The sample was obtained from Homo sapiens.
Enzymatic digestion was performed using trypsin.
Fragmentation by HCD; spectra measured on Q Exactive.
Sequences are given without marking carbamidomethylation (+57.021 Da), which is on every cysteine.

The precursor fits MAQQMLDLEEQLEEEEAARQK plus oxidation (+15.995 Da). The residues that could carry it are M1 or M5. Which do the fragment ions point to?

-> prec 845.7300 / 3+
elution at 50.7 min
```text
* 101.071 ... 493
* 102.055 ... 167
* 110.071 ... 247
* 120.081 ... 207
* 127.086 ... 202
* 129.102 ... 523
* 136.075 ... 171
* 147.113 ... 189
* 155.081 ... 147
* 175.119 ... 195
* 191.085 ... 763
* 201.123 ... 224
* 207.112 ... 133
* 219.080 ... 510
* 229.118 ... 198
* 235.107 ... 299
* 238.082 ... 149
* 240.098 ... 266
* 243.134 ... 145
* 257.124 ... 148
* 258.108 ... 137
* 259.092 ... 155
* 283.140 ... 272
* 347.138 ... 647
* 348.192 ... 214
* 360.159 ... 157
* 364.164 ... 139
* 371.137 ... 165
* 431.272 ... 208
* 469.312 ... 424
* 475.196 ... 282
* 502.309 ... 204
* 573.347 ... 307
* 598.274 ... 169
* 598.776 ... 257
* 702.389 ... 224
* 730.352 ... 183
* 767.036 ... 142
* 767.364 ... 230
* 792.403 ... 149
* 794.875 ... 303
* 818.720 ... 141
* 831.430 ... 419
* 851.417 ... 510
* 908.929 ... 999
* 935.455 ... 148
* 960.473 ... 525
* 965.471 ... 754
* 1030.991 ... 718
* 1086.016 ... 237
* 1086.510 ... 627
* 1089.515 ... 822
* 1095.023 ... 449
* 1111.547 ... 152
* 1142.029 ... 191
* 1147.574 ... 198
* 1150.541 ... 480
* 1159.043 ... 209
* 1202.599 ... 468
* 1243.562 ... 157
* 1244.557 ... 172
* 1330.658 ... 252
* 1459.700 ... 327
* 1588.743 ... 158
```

Result: site M1, M[+15.9949]AQQMLDLEEQLEEEEAARQK. The evidence from b2 at 219.080, b3 at 347.138 and y17^2+ at 1030.991 fits M1 and not M5.

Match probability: 0.99
Annotated peaks: y1 (147.11) | y3 (431.27) | y4 (502.31) | y5 (573.35) | y6 (702.39) | y7 (831.43) | y8 (960.47) | y9 (1089.52) | y10 (1202.60) | y11 (1330.66) | y12 (1459.70) | y12^2+ (730.35) | y13 (1588.74) | y13^2+ (794.88) | y14^2+ (851.42) | y15^2+ (908.93) | y16^2+ (965.47) | y17^2+ (1030.99) | y18^2+ (1095.02) | y19^2+ (1159.04) | b2 (219.08) | b3 (347.14) | b4 (475.20) | y1-H2O (129.10) | y18-H2O^2+ (1086.02) | y18-NH3^2+ (1086.51) | y19-NH3^2+ (1150.54) | b2-CH4SO (155.08) | b3-CH4SO (283.14) | a2 (191.09) | internal-LD-CO (201.12) | internal-LD (229.12) | internal-EQ-H2O (240.10) | internal-LE (243.13) | internal-QQ (257.12) | internal-EQ (258.11) | internal-EE (259.09) | internal-MLD (360.16) | imm Q (101.07) | imm E (102.06)